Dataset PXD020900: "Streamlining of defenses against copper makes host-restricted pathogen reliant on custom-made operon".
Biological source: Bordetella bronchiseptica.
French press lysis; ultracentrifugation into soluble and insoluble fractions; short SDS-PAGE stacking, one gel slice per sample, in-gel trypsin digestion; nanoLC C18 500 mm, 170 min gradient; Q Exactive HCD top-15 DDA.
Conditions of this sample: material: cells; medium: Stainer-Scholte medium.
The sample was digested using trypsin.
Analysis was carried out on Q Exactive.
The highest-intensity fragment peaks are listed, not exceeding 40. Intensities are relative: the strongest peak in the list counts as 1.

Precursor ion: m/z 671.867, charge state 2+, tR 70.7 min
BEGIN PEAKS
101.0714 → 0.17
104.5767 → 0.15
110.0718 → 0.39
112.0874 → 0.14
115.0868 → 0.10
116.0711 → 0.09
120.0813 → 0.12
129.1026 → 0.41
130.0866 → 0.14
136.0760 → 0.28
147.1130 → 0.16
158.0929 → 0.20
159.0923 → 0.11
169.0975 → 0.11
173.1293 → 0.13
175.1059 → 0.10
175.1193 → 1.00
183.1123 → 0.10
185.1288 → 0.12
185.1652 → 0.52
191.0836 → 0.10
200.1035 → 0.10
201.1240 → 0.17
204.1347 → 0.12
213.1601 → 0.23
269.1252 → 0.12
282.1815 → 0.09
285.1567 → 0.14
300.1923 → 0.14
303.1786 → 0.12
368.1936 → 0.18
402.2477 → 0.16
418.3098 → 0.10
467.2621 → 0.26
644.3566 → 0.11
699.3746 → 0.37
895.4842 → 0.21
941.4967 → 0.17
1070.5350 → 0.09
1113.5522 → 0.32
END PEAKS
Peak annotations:
175.1193: y1 +R
303.1786: y2 +Q
402.2477: y3 +V
699.3746: y6 +PAE
213.1601: b2 +VL
300.1923: b3 +S
644.3566: b6 +MGR
941.4967: b9 +PAE
158.0929: y1-NH3
895.4842: y8-NH3
1113.5522: y10-NH3
282.1815: b3-H2O
185.1652: a2
169.0975: int PA
173.1293: int LS-CO
183.1123: int LS-H2O
201.1240: int LS
101.0714: immonium Q
112.0874: immonium R-NH3
Potential peptides:
1) VLSMGRPAEVQR, secure, 99%
Mods: none | Chemical formula: C56H99N19O17S | Calculated monoisotopic mass: 1341.7187 Da | Protein's organism: Bordetella bronchiseptica | Neutral mass: 1341.719 Da | Order not shown by the fragments: V1-L2, M4-R6, P7-E9